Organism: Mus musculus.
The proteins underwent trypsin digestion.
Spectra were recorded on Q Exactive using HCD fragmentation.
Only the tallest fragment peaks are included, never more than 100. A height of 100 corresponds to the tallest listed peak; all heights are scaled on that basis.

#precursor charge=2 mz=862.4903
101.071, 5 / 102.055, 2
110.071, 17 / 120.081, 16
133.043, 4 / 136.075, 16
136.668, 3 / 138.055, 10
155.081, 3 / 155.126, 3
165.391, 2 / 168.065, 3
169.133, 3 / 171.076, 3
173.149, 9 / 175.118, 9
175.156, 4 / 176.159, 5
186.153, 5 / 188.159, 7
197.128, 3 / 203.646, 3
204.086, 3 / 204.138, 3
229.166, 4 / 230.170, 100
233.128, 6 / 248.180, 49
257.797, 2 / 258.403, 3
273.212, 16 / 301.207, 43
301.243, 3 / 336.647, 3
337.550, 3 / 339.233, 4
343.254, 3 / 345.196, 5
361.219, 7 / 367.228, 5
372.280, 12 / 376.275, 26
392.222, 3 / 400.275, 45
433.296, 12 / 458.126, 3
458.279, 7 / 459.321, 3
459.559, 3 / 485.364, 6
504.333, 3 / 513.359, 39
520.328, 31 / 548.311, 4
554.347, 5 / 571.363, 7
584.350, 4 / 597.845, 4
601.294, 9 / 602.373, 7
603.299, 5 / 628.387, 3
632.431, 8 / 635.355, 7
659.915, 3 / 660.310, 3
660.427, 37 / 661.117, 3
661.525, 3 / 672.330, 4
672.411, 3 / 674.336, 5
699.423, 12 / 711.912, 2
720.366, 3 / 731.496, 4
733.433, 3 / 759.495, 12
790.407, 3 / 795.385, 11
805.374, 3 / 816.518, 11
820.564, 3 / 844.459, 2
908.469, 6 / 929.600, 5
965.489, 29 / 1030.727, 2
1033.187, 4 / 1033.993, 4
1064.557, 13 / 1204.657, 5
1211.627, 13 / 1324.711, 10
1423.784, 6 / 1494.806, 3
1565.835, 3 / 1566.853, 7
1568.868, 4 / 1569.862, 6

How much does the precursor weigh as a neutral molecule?
The m/z less the proton mass (1.00728), all multiplied by 2, is 1722.966 Da.

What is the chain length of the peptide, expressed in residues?
Length: 12 residues.

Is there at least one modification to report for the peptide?
Yes. Present: a TMT 6/10/11-plex tag on the N-terminus, carbamidomethylation on C8 and a TMT 6/10/11-plex tag on K12.

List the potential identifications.
(tmt)-AVLFVGLC(cam)DSGK(tmt) [0.99]

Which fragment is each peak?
{"230.17": "cleaved tag", "400.28": "b2", "301.21": "b1", "513.36": "b3", "660.43": "b4", "520.33": "y3", "965.49": "y7", "376.28": "y1", "273.21": "a1", "120.08": "Imm-F", "1064.56": "y8", "1211.63": "y9", "759.50": "b5", "372.28": "a2", "433.30": "y2", "816.52": "b6", "795.39": "y5", "1324.71": "y10", "632.43": "a4", "635.36": "y4", "1423.78": "y11", "908.47": "y6", "485.36": "a3", "1204.66": "b9", "929.60": "b7", "731.50": "a5", "133.04": "Imm-C(cam)"}

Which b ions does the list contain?
b1, b2, b3, b4, b5, b6, b7 and b9.

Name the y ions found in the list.
y1, y2, y3, y4, y5, y6, y7, y8, y9, y10 and y11.

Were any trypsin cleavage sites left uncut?
There are none.